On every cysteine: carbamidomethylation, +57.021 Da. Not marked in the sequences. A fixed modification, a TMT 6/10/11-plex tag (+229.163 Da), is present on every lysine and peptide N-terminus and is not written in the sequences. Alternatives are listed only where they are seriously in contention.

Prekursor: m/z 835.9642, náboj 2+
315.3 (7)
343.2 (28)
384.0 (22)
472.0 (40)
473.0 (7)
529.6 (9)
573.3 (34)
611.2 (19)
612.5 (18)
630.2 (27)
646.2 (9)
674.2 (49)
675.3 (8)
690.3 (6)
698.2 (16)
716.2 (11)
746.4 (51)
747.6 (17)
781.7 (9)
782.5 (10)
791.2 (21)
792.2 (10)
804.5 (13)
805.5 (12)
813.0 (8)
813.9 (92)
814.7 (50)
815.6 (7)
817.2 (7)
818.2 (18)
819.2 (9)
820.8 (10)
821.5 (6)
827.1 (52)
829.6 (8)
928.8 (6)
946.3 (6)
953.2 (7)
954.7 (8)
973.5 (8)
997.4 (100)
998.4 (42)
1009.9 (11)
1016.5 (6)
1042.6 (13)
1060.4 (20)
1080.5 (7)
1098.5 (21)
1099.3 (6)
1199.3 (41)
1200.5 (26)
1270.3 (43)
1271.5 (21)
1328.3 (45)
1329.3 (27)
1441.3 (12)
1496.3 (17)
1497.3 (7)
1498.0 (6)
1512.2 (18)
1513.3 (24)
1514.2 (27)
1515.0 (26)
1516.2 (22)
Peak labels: 315.3 a1 | 343.2 b1 | 384.0 y3-NH3 | 472.0 b2 | 473.0 b2+i | 573.3 b3 | 611.2 y5 | 646.2 a4 | 674.2 b4 | 675.3 b4+i | 698.2 y6 | 827.1 precursor-H2O²⁺ | 973.5 b7 | 997.4 y9 | 998.4 y9+i | 1060.4 b8 | 1080.5 y10-H2O | 1098.5 y10 | 1199.3 y11 | 1200.5 y11+i | 1270.3 b10 | 1328.3 y12 | 1329.3 y12+i
Plausible peptides:
#1 LETTPTTSPLPER: 99%
Mass error: +2.9 ppm; Share of listed intensity explained: 50%; Cleavages seen: 7 of 12; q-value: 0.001; Measured neutral mass: 1669.914 Da

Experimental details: Organisms in this study: Homo sapiens and Mus musculus. Sample conditions: material: hippocampus; tmt channels: Ubqln2 knockout and wild type littermates mixed; method: TMT10-plex SPS-MS3, Orbitrap Fusion; fraction: 12. Digest: trypsin. The data were collected using CID fragmentation. Expect fragment mass errors of up to 0.5 m/z.